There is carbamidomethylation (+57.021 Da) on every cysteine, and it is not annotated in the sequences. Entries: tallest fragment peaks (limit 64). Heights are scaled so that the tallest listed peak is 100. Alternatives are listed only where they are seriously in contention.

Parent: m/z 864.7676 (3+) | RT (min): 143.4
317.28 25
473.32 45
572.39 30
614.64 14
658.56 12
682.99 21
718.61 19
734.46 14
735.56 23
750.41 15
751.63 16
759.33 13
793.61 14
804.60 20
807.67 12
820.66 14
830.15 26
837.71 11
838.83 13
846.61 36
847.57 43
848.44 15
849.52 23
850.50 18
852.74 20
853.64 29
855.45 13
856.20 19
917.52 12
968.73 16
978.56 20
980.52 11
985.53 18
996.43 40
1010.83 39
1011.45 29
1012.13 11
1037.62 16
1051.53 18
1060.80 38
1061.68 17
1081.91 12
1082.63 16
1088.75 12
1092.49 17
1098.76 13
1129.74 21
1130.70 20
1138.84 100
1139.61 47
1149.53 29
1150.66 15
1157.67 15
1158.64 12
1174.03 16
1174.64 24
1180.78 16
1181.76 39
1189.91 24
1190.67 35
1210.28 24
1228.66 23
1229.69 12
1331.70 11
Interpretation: NVGSAMAQLLTAASQGNENYVGVAAR (confidence 99%)
Calculated mass: 2591.2762 Da
Matched intensity: 46%
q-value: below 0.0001
Fragment matches:
y3	317.28
y5	473.32
y6	572.39
b14 2+	658.56
y13 2+	682.99
y14 2+	718.61
y7	735.56
b8	759.33
y16 2+	804.60
y8	849.52
b9-NH3	855.45
y18 2+	917.52
y9	978.56
b10	985.53
b20 2+	1010.83
b21-H2O 2+	1051.53
b21 2+	1060.80
y21 2+	1082.63
y10	1092.49
b23 2+	1138.84
y11	1149.53
y11 iso1	1150.66
b12	1157.67
b12 iso1	1158.64
b24 2+	1174.03
b13	1228.66
b13 iso1	1229.69

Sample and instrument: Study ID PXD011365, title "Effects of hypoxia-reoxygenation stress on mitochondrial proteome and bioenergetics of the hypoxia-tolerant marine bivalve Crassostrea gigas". The origin of the sample is Magallana gigas. The sample: material: gill mitochondria; extract: phosphoprotein-enriched mitochondrial proteins. Digestion protease: trypsin. Ions fragmented via CID. The fragment scans are low resolution (about ±0.5 m/z).